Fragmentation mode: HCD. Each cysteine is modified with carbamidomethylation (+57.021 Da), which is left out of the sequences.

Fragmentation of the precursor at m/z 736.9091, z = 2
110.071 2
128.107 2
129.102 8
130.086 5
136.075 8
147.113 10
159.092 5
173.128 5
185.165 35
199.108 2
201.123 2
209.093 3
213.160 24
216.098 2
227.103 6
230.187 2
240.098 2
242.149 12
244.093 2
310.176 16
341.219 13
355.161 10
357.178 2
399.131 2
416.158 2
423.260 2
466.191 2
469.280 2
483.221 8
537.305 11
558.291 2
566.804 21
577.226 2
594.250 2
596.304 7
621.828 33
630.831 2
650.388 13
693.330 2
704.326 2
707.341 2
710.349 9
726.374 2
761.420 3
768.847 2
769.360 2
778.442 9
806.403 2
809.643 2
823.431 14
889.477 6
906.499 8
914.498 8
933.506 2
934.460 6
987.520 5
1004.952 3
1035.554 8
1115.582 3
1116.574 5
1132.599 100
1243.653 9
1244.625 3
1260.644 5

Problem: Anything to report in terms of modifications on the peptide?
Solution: None to report.

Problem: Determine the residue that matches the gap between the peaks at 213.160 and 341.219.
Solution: Here the gap is 128.059, a match for glutamine (Q) with its residue mass of 128.059.

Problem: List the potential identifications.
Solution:
1) VLQPEQQLNIYK | 99%

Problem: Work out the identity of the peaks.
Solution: 129.102 y1-H2O, 130.086 y1-NH3, 136.075 imm. Y, 147.113 y1, 185.165 a2, 199.108 internal PE-CO, 209.093 internal PE-H2O, 213.160 b2, 227.103 internal PE, 242.149 internal LQ, 310.176 y2, 341.219 b3, 355.161 internal QPE, 423.260 y3, 469.280 internal QLNI, 483.221 internal QPEQ, 537.305 y4, 558.291 y9-NH3²⁺, 566.804 y9²⁺, 596.304 internal PEQQL, 621.828 y10-H2O²⁺, 630.831 y10²⁺, 650.388 y5, 710.349 internal PEQQLN, 761.420 y6-NH3, 778.442 y6, 806.403 b7-NH3, 823.431 b7, 889.477 y7-NH3, 906.499 y7, 1035.554 y8, 1115.582 y9-NH3, 1132.599 y9

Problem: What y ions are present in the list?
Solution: y1, y2, y3, y4, y5, y6, y7, y8, y9 and y10.

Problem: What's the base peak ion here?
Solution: The signal at m/z 1132.599 corresponds to y9, namely the last 9 residues (PEQQLNIYK), charge 1+.

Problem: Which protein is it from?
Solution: Phosphatidate cytidylyltransferase 1 (CDS1, Q92903), residues 432 to 443.